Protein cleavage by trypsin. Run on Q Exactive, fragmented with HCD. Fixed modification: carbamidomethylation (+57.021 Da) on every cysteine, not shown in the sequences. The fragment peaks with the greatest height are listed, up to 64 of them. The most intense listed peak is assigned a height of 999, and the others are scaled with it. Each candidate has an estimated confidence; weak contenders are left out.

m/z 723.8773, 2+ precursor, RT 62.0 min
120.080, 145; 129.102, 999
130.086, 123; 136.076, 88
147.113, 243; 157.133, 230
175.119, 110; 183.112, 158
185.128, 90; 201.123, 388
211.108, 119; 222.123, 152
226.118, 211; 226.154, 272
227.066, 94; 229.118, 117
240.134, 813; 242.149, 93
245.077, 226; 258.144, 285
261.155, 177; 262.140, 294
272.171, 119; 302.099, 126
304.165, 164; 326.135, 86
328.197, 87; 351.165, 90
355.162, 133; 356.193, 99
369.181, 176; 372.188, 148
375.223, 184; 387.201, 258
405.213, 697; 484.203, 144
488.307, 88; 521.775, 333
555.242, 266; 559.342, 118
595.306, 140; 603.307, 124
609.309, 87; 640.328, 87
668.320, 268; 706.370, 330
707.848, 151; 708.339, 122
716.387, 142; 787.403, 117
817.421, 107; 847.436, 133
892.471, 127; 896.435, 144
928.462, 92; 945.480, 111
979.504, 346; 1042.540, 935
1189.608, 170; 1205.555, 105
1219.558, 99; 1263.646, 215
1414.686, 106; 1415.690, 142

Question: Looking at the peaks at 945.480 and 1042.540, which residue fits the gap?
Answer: Taking the difference yields 97.060, in agreement with proline (P), residue mass 97.053.

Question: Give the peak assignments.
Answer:
147.113,y1
262.140,y2
375.223,y3
488.307,y4
559.342,y5
817.421,y7
945.480,y8
1042.540,y9
521.775,y9 2+
1189.608,y10
595.306,y10 2+
258.144,b2
405.213,b3
129.102,y1-H2O
130.086,y1-NH3
928.462,y8-NH3
240.134,b2-H2O
387.201,b3-H2O
355.162,int PQE
484.203,int PQEE
555.242,int PQEEA
668.320,int PQEEAI
120.080,Imm-F

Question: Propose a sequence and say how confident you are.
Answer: EKFPQEEAIIDK
Estimated probability: 0.99
Could also be: none